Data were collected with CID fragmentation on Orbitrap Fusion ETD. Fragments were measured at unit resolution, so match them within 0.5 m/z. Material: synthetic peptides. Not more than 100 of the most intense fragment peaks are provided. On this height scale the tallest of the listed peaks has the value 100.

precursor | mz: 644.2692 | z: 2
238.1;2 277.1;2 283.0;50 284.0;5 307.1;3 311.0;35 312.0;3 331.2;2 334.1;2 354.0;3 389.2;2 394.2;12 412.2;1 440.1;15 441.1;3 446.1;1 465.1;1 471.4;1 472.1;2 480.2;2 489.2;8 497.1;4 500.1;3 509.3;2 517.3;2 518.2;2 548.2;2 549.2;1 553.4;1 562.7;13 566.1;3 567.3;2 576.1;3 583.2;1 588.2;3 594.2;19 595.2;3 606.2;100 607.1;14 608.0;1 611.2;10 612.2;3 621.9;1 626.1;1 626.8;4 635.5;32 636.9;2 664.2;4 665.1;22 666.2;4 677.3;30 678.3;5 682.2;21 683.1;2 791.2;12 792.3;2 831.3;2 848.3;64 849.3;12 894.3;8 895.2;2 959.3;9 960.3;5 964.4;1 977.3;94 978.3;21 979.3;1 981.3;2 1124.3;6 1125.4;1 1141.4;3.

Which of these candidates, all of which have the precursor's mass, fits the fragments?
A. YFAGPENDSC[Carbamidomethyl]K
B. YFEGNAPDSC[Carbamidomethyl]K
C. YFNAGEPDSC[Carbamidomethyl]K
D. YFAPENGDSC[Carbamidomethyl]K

YFEGNAPDSC[Carbamidomethyl]K, option B.

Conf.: 99%
Ion assignments:
283.0,a2
307.1,y2
311.0,b2
394.2,y3
440.1,b3
441.1,b3 iso1
489.2,y9 2+
497.1,b4
509.3,y4
562.7,y10 2+
588.2,y5-H2O
594.2,b5-NH3
595.2,b5-NH3 iso1
606.2,y5
607.1,y5 iso1
611.2,b5
612.2,b5 iso1
635.5,precursor-H2O 2+
664.2,b6-H2O
665.1,b6-NH3
666.2,b6-NH3 iso1
677.3,y6
678.3,y6 iso1
682.2,b6
683.1,b6 iso1
791.2,y7
792.3,y7 iso1
848.3,y8
849.3,y8 iso1
894.3,b8
895.2,b8 iso1
959.3,y9-H2O
977.3,y9
978.3,y9 iso1
981.3,b9
1141.4,b10